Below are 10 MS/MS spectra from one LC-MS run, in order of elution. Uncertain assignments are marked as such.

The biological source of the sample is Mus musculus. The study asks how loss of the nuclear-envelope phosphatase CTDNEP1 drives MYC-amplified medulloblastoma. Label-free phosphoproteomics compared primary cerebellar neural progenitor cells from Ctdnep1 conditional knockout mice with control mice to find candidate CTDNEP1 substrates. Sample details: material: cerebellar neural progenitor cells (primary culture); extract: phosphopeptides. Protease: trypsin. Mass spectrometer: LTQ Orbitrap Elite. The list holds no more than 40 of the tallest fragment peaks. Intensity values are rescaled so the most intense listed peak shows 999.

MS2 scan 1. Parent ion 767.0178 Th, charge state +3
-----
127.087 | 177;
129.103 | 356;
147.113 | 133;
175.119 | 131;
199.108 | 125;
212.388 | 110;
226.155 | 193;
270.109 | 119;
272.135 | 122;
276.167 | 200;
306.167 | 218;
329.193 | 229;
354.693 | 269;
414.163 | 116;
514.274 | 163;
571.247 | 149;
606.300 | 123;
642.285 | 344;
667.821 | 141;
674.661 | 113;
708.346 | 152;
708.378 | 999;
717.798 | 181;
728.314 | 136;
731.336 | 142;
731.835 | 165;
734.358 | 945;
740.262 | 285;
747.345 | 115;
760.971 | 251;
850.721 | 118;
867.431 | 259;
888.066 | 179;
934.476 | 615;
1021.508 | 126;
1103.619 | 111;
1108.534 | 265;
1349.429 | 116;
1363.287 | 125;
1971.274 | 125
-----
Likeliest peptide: RDS[+79.9663]TEAPKPESSPEPPPGQGR 0.65; alternatively RDST[+79.9663]EAPKPESSPEPPPGQGR 0.35
The peaks do not settle the modification site.
Neutral mass: 2298.032 Da
Fragment annotation for the first candidate: 175.119 [y1], 226.155 [int. PK], 272.135 [b2], 306.167 [y6++], 354.693 [y7++], 514.274 [y5], 571.247 [b5-H3PO4], 642.285 [b6-H3PO4], 667.821 [y13++], 708.378 [y7], 734.358 [precursor-H3PO4+++], 740.262 [b6], 747.345 [b14-H3PO4++], 867.431 [b8-H3PO4], 934.476 [y9], 1021.508 [y10], 1108.534 [y11]

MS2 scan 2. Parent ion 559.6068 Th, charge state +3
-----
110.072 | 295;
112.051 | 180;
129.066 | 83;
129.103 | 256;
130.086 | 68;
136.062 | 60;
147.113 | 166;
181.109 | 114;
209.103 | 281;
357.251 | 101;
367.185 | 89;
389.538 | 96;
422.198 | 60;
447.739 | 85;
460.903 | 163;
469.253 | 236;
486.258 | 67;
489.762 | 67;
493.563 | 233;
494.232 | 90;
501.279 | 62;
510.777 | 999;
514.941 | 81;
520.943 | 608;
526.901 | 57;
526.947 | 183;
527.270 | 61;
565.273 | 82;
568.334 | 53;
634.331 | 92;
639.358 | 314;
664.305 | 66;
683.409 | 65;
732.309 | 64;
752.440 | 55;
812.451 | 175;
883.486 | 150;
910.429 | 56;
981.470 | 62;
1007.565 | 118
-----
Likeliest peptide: S[+79.9663]SSEAKPASLGLAGGHK 0.35; alternatively SS[+79.9663]SEAKPASLGLAGGHK 0.30; alternatively SSS[+79.9663]EAKPASLGLAGGHK 0.20
The peaks do not settle the modification site.
Protein's organism: Mus musculus | Neutral mass: 1675.799 Da
Fragment annotation for the first candidate: 110.072 [imm H], 129.103 [y1-H2O], 130.086 [y1-NH3], 147.113 [y1], 469.253 [y5], 526.947 [precursor-H3PO4+++], 568.334 [y12++], 639.358 [y7], 752.440 [y8], 1007.565 [y11]

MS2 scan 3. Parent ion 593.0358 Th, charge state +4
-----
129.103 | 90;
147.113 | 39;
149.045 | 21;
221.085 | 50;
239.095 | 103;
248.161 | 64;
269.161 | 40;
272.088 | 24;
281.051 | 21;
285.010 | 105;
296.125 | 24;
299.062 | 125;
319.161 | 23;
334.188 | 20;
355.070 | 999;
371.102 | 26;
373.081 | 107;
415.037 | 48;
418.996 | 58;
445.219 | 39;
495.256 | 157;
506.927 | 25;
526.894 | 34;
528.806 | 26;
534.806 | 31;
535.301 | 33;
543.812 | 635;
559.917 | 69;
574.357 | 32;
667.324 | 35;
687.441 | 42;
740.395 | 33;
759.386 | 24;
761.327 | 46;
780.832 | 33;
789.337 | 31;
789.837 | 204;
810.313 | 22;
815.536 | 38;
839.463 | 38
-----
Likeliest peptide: YRPLHNAASHEGLAATSGS[+79.9663]PPR 0.40; alternatively YRPLHNAASHEGLAATS[+79.9663]GSPPR 0.15; alternatively YRPLHNAASHEGLAAT[+79.9663]SGSPPR 0.05
The peaks do not settle the modification site.
Neutral mass: 2368.114 Da
Fragment annotation for the first candidate: 334.188 [b5++], 445.219 [b12+++], 667.324 [b12++], 759.386 [b14++]

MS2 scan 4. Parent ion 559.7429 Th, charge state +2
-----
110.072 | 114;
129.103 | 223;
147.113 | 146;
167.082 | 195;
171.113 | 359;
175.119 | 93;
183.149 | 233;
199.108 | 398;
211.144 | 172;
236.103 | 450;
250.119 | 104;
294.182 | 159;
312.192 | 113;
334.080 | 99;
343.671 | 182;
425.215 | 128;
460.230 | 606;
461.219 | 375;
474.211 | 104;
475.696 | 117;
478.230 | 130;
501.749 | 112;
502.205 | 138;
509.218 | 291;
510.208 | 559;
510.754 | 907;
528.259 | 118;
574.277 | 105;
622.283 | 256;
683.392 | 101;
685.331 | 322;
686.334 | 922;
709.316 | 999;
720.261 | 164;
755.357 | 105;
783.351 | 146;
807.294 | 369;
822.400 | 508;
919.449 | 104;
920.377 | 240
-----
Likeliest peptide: TPLSGSDS[+79.9663]FK 0.90; alternatively TPLSGS[+79.9663]DSFK 0.10
The peaks do not settle the modification site.
Modified residues: phosphorylation on S8 | Calculated mass: 1117.4693 Da | Matched intensity: 58% | Protein's organism: Mus musculus | Neutral mass: 1117.471 Da | Residues the ladder does not order: G5-S8
Fragment annotation for the first candidate: 129.103 [y1-H2O], 147.113 [y1], 171.113 [a2], 183.149 [int. PL-CO], 199.108 [b2], 211.144 [int. PL], 294.182 [y2], 312.192 [b3], 460.230 [y9-H3PO4++], 478.230 [y4-H3PO4], 509.218 [y9++], 510.754 [precursor-H3PO4++], 622.283 [y6-H3PO4], 709.316 [y7-H3PO4], 720.261 [y6], 807.294 [y7], 822.400 [y8-H3PO4], 919.449 [y9-H3PO4], 920.377 [y8]

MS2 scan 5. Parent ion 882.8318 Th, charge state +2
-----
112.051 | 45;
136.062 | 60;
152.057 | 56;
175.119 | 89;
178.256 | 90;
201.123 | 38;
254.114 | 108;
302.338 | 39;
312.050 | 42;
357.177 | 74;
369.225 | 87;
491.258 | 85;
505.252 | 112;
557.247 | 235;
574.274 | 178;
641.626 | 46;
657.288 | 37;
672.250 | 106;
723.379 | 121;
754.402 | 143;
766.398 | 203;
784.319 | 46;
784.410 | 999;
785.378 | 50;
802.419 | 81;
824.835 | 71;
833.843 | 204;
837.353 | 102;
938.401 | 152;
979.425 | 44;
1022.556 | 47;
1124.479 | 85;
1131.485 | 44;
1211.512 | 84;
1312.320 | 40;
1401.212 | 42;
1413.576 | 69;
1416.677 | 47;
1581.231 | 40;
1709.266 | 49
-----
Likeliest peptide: S[+79.9663]PSSDSWTC[+57.0215]ADASTGR 0.80; alternatively SPS[+79.9663]SDSWTC[+57.0215]ADASTGR 0.05
The peaks do not settle the modification site.
Protein's organism: Mus musculus | Neutral mass: 1763.649 Da
Fragment annotation for the first candidate: 175.119 [y1], 254.114 [b3-H3PO4], 491.258 [y5], 833.843 [precursor-H3PO4++], 837.353 [y8], 938.401 [y9], 1124.479 [y10], 1211.512 [y11], 1413.576 [y13]

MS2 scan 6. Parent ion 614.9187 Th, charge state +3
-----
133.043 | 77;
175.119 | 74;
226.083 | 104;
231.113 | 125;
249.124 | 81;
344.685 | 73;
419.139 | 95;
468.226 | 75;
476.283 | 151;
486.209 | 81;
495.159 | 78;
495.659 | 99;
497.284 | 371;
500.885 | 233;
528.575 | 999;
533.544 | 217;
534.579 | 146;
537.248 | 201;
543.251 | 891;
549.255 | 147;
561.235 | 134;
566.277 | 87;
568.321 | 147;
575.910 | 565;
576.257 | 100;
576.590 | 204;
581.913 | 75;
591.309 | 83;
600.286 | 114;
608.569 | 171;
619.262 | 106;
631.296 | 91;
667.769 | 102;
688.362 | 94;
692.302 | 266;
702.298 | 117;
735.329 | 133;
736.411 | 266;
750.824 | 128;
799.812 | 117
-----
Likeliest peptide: EFC[+57.0215]ADHDIS[+79.9663]PDTSLR 0.90
Modified residues: carbamidomethylation on C3 and phosphorylation on S9 | Calculated mass: 1841.7291 Da | Matched intensity: 10% | Protein's organism: Mus musculus | Neutral mass: 1841.734 Da | Residues the ladder does not order: E1-S9, T12-L14
Fragment annotation: 133.043 [imm C(cam)], 175.119 [y1], 249.124 [a2], 344.685 [y6++], 419.139 [b3-H2O], 476.283 [y4], 591.309 [y5], 688.362 [y6]

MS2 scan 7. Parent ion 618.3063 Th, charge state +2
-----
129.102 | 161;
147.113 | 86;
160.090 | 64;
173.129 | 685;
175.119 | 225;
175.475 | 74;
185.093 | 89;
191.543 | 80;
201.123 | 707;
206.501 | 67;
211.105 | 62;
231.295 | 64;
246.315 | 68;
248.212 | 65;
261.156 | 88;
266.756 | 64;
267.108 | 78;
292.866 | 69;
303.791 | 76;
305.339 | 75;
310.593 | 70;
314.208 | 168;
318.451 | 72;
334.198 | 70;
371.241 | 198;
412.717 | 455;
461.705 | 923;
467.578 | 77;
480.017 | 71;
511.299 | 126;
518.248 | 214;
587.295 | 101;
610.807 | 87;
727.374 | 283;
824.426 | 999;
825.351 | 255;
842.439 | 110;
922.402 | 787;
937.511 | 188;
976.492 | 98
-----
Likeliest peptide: SILPSEAS[+79.9663]PVR 0.98
Modified residues: phosphorylation on S8 | Calculated mass: 1234.5959 Da | Matched intensity: 76% | Protein's organism: Mus musculus | Neutral mass: 1234.598 Da | Residues the ladder does not order: S1-I2, S5-S8, P9-V10
Fragment annotation: 173.129 [a2], 175.119 [y1], 185.093 [int. PS], 201.123 [b2], 314.208 [b3], 371.241 [y3], 412.717 [y8-H3PO4++], 461.705 [y8++], 511.299 [y5-H3PO4], 518.248 [y9++], 727.374 [y7-H3PO4], 824.426 [y8-H3PO4], 825.351 [y7], 922.402 [y8], 937.511 [y9-H3PO4]

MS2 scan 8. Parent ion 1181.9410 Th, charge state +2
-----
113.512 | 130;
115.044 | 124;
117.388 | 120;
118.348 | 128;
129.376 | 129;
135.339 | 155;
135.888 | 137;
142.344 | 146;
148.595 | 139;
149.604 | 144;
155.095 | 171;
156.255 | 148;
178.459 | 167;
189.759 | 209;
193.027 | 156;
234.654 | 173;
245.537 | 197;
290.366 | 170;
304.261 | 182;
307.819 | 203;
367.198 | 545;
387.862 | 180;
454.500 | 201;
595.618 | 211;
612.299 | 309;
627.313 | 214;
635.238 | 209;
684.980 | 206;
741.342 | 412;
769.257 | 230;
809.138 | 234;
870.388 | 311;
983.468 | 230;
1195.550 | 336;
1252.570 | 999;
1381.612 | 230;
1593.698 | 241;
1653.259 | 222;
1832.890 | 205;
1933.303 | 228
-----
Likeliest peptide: DEDGES[+79.9663]GPDEGPDLEESSAGYK 0.90
Modified residues: phosphorylation on S6 | Calculated mass: 2361.8646 Da | Matched intensity: 42% | Protein's organism: Mus musculus | Neutral mass: 2361.867 Da | Residues the ladder does not order: D1-G7, P8-D9, P12-D13, S17-A19, G20-K22
Fragment annotation: 367.198 [y3], 612.299 [y6], 741.342 [y7], 769.257 [b8-H3PO4], 870.388 [y8], 983.468 [y9], 1195.550 [y11], 1252.570 [y12], 1381.612 [y13], 1593.698 [y15]

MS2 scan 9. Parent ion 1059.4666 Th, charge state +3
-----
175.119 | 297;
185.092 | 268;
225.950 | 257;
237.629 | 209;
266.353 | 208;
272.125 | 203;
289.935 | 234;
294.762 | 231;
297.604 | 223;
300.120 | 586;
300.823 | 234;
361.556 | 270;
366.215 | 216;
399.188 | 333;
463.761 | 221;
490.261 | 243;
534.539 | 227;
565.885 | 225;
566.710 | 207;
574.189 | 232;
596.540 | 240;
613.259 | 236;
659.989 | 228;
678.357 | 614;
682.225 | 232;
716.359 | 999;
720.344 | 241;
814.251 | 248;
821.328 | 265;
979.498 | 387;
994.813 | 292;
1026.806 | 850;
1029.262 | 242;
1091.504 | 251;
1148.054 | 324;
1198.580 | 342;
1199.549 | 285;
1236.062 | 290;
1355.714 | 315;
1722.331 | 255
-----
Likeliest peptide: [+42.0106]-AADVSVTHRPPLS[+79.9663]PEAEAEAET[+79.9663]PETVDR 0.90
Modified residues: acetylation on the N-terminus, phosphorylation on S13 and phosphorylation on T22 | Calculated mass: 3175.3748 Da | Matched intensity: 44% | Protein's organism: Mus musculus | Neutral mass: 3175.378 Da | Residues the ladder does not order: A1-A2, S5-R9, P10-T22, P23-E24, T25-D27
Fragment annotation: 175.119 [y1], 185.092 [b2], 272.125 [a3], 300.120 [b3], 399.188 [b4], 490.261 [y4], 678.357 [b13-H3PO4++], 716.359 [y6], 979.498 [b9], 1026.806 [precursor-H3PO4+++], 1199.549 [y11-H3PO4], 1355.714 [b13-H3PO4]

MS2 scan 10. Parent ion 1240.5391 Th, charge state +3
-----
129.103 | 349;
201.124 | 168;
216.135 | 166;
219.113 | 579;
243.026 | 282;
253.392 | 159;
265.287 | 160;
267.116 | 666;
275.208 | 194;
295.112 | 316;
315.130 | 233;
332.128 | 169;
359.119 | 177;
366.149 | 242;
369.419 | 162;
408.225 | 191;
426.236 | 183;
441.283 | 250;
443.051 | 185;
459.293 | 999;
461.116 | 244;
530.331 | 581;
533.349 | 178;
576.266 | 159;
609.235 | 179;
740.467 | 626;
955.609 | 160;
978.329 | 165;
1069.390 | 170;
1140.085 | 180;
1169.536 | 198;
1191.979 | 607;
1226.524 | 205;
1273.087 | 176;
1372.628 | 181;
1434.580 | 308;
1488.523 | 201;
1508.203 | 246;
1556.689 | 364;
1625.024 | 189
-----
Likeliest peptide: YMAENPTAGVVQEEEEDNLEYDS[+79.9663]DGNPIAPSKK 0.55
Neutral mass: 3718.595 Da
Fragment annotation: 129.103 [y1-H2O], 267.116 [a2], 275.208 [y2], 295.112 [b2], 315.130 [int. AEN], 332.128 [int. MAE], 359.119 [int. EDN], 366.149 [b3], 426.236 [int. PTAGV], 441.283 [y4-H2O], 459.293 [y4], 530.331 [y5], 609.235 [b5], 740.467 [y7], 1372.628 [b13-H2O]